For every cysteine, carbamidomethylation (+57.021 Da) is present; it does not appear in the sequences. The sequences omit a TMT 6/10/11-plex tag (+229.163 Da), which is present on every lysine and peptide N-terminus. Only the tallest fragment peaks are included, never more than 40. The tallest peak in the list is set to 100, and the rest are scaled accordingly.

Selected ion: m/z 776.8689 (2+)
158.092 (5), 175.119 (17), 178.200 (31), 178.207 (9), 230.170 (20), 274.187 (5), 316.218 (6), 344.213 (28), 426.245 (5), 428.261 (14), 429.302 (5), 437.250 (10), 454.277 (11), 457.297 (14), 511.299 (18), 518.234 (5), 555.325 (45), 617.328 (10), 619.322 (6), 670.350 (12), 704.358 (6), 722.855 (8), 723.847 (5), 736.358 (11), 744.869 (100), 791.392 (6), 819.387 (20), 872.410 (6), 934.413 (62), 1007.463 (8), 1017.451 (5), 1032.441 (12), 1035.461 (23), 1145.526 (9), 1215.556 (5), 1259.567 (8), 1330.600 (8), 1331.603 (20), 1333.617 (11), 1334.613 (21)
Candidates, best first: {"NLCSDDTPM[Oxidation]VR": 0.99}
Molecular formula: C59[13C]4H106N17[15N]O23S2 | Monoisotopic mass: 1551.7224 Da | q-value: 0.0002 | From protein: Serine/threonine-protein phosphatase 2A 65 kDa regulatory subunit A alpha isoform (Ppp2r1a, Q76MZ3) | Protein positions: 172-182 | Neutral mass: 1551.723 Da | Residues whose order the peaks leave open: P8-M9
Fragment matches: y1 175.119; y2 274.187; y5 619.322; b1 344.213; b2 457.297; b3 617.328; b4 704.358; b5 819.387; b6 934.413; b7 1035.461; y1-NH3 158.092; y4-CH4SO 454.277; y5-CH4SO 555.325; y6-CH4SO 670.350; y8-CH4SO 872.410; y9-CH4SO 1032.441; y10-CH4SO 1145.526; b7-H2O 1017.451; b9-CH4SO 1215.556; a1 316.218; a2 429.302; a5 791.392; a7 1007.463; p-CH4SO^2+ 744.869; cleaved tag 230.170

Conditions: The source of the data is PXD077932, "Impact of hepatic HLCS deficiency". Taxonomy: Mus musculus. Recorded for this sample: run type: fraction series; material: liver; genotype: Hlcs floxed; time: 24 h fasted; tmt mix: eGFP-injected control and iCre-injected Hlcs liver knockout; fraction: 11. Proteins were subjected to digestion with trypsin. The fragmentation method was HCD, and the measurements were made on Orbitrap Fusion Lumos.